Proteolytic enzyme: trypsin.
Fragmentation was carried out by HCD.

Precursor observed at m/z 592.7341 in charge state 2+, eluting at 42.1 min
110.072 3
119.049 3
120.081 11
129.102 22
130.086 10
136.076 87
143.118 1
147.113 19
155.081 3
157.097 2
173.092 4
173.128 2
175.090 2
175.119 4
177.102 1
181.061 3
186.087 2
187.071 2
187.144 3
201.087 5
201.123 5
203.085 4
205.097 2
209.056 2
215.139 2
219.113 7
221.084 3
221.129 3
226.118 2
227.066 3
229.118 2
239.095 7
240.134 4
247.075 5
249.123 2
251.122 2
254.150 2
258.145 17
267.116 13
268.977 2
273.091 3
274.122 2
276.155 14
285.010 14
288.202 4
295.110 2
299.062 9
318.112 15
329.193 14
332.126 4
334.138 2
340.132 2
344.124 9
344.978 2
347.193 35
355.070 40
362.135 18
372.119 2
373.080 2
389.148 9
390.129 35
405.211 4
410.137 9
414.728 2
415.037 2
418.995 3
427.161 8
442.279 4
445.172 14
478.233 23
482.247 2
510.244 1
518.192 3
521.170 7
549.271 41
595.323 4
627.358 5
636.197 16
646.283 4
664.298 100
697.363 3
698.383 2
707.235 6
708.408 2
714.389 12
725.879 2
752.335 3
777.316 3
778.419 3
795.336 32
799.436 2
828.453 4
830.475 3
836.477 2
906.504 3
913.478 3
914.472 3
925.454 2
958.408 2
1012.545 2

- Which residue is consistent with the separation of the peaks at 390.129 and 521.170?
  The gap comes to 131.041. The residue that fits is methionine (M), residue mass 131.040.

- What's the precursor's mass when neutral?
  The value is 1183.454 Da, the product of (m/z − 1.00728) and 2.

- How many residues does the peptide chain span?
  It contains 10 residues.

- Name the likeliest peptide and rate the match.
  [Gln->pyro-Glu]-QDYMDAMAEK
Confidence: 99%

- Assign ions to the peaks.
  129.102: y1-H2O
130.086: y1-NH3
136.076: Y immonium
147.113: y1
173.092: int AE-CO
175.090: int AM-CO
187.071: int DA
201.087: int AE
203.085: int AM
209.056: b2-H2O
227.066: b2
247.075: int MD
258.145: y2-H2O
267.116: int YM-CO
274.122: int AMA
276.155: y2
295.110: int YM
318.112: int MDA
332.126: int MAE
347.193: y3
362.135: a3
372.119: b3-H2O
389.148: int DAMA
390.129: b3
410.137: int DYM
478.233: y4
521.170: b4
549.271: y5
636.197: b5
646.283: y6-H2O
664.298: y6
707.235: b6
795.336: y7
958.408: y8

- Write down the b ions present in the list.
  b2, b3, b4, b5 and b6.

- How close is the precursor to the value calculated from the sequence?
  The theoretical m/z is 592.7336, which gives an error of +0.9 ppm.